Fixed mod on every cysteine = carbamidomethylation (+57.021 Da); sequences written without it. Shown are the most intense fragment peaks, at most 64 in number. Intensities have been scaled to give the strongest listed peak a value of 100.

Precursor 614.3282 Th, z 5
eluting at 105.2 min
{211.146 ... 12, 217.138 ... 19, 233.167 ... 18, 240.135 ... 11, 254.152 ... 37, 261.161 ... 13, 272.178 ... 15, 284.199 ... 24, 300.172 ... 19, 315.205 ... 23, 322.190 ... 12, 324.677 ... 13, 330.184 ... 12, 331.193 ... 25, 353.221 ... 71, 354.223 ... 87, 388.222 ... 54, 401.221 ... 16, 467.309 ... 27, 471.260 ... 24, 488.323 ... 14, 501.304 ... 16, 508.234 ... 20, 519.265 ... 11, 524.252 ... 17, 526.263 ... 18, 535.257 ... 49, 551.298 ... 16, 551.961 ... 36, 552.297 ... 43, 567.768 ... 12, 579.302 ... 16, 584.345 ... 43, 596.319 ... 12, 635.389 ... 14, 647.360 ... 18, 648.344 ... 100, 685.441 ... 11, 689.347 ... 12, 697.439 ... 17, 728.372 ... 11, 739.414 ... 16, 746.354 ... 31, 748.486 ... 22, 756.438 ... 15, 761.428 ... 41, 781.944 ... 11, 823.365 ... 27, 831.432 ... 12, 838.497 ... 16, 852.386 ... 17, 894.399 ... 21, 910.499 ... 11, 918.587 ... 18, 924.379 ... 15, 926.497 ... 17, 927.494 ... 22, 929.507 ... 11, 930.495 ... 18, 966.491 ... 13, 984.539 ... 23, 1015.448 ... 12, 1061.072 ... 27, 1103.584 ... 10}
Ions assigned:
m/z 331.193: y3
m/z 388.222: y4
m/z 535.257: y5
m/z 648.344: y6
m/z 324.677: y6^2
m/z 761.428: y7
m/z 781.944: b14^2
m/z 838.497: b15^2
m/z 910.499: b17^2
m/z 1061.072: b20^2
m/z 471.260: y5-CH4SO
m/z 584.345: y6-CH4SO
m/z 929.507: y8-H2O
m/z 930.495: y8-NH3
m/z 284.199: internal-VAL
Match: DDKKKPVALLM(ox)HGLLGSADDWLLM(ox)GPSK
Estimated probability: 90%
Mass error: +5.3 ppm
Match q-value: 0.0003
From protein: Egg-specific protein (693022, Q17219)
Protein's organism: Bombyx mori
Measured neutral mass: 3066.605 Da
Order not shown by the fragments: D1-L14, G16-S17, A18-D20, P26-K28

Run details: Species of origin: Bombyx mori. Sample details: material: whole animal; time: egg, freshly laid (white); stage: egg. Protease used: trypsin. For these measurements the instrument was Orbitrap Exploris 480 and fragmentation was done by HCD.